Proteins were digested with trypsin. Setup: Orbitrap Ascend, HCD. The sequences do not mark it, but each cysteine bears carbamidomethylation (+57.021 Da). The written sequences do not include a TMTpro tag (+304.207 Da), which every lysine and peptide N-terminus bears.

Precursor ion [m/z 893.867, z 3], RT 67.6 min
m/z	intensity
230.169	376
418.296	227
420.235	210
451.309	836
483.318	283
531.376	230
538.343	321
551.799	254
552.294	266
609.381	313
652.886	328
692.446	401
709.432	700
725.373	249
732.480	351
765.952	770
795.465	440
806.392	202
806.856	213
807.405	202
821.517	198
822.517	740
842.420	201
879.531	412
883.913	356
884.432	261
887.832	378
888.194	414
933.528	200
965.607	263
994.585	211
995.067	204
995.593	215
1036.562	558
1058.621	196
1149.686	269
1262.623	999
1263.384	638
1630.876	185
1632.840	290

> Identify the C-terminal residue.
That is lysine (K).

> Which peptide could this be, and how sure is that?
DLKPQNLLINTEGAIK
How sure: firm

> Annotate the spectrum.
420.24	b1
483.32	b3^2
652.89	b6^2
709.43	b7^2
821.52	y5
822.52	b9^2
879.53	b10^2
888.19	prec-17^3
994.59	b12^2
1058.62	b14^2
1149.69	y8

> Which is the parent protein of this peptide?
Cyclin-dependent kinase 2 (CDK2, P24941, Homo sapiens), residues 127 to 142.